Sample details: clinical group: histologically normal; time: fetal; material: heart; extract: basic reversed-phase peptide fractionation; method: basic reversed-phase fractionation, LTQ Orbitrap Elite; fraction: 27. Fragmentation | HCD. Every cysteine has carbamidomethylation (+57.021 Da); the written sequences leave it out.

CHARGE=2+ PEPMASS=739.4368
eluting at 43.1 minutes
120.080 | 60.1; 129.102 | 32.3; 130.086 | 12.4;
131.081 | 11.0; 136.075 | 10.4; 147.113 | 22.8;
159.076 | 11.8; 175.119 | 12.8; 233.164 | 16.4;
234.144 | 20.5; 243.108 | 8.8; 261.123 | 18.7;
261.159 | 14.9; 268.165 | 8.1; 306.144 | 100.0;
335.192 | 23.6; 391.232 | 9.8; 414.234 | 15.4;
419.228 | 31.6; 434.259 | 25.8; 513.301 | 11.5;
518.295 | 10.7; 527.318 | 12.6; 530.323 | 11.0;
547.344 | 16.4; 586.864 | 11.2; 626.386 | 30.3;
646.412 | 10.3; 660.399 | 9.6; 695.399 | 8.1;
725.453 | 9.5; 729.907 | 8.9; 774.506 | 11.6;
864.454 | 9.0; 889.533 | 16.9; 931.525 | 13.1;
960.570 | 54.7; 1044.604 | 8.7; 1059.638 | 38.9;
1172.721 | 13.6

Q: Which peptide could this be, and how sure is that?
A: SAFLVADKVIVTSK
Reliability: secure, 99%

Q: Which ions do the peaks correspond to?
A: 147.11 = y1, 234.14 = y2, 335.19 = y3, 434.26 = y4, 547.34 = y5, 646.41 = y6, 774.51 = y7, 889.53 = y8, 960.57 = y9, 1059.64 = y10, 530.32 = y10++, 1172.72 = y11, 586.86 = y11++, 660.40 = y12++, 159.08 = b2, 306.14 = b3, 419.23 = b4, 518.30 = b5, 931.53 = b9, 1044.60 = b10, 129.10 = y1-H2O, 130.09 = y1-NH3, 131.08 = a2, 391.23 = a4, 233.16 = internal FL-CO, 261.16 = internal FL, 414.23 = internal VADK, 120.08 = imm F